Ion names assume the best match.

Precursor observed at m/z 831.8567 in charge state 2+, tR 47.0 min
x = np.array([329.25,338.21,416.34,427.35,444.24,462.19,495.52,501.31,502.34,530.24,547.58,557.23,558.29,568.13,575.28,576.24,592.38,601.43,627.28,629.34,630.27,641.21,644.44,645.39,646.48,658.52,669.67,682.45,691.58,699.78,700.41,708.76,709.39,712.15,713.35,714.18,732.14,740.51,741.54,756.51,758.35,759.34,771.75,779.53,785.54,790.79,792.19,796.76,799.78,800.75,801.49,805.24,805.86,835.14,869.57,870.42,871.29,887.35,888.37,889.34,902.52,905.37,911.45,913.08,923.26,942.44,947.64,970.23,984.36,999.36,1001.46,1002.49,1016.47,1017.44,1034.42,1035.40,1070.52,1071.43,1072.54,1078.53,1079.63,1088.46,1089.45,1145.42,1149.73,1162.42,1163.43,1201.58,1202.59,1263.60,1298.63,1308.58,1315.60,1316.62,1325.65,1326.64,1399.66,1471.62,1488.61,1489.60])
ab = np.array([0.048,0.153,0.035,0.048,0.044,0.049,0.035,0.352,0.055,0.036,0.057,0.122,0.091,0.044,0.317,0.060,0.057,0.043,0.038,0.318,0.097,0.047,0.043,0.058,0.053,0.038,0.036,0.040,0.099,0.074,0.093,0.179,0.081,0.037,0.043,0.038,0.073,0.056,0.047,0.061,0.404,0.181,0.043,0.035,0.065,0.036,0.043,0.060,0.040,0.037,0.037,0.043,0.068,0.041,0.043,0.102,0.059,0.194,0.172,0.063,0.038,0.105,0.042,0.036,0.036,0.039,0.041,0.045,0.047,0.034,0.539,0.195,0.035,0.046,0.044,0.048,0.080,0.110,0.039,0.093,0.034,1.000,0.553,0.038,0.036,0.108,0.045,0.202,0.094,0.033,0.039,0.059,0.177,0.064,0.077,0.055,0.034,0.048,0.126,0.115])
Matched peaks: [(338.21, "y2"), (462.19, "b4"), (501.31, "y3"), (502.34, "y3 isotope"), (557.23, "b5-H2O"), (575.28, "b5"), (576.24, "b5 isotope"), (629.34, "y4"), (630.27, "y4 isotope"), (708.76, "y11++"), (758.35, "y5"), (870.42, "y6-NH3"), (871.29, "y6-NH3 isotope"), (887.35, "y6 or b8-H2O"), (905.37, "b8"), (1001.46, "y7"), (1002.49, "y7 isotope"), (1016.47, "b9-H2O"), (1017.44, "b9-NH3"), (1034.42, "b9"), (1070.52, "y8-H2O"), (1071.43, "y8-NH3"), (1072.54, "y8-NH3 isotope"), (1088.46, "y8"), (1089.45, "y8 isotope"), (1145.42, "b10-NH3"), (1162.42, "b10"), (1163.43, "b10 isotope"), (1201.58, "y9"), (1202.59, "y9 isotope"), (1298.63, "y10-NH3"), (1308.58, "b11-NH3"), (1315.60, "y10"), (1316.62, "y10 isotope"), (1325.65, "b11"), (1326.64, "b11 isotope"), (1399.66, "y11-NH3"), (1471.62, "b12-NH3"), (1488.61, "b12"), (1489.60, "b12 isotope")]
Putative peptide: DMTNLSNEEQYYR (prob. 0.99)
Molecular formula: C69H103N19O27S
Calculated monoisotopic mass: 1661.6992 Da
Precursor error: -0.2 ppm
Matched intensity: 67%
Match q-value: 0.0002
Source protein: Flagellar attachment zone protein 1 conserved domain-containing protein (TCDM_05004, V5AZQ0)
Precursor neutral mass: 1661.699 Da
Order not shown by the fragments: D1-M2, N7-E8

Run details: Source species: Trypanosoma cruzi Dm28c. Recorded for this sample: strain: Dm28c; genotype: wild type. Proteins were subjected to digestion with trypsin. Spectra from LTQ Orbitrap XL ETD. Low-resolution MS/MS; allow 0.5 m/z on fragment masses.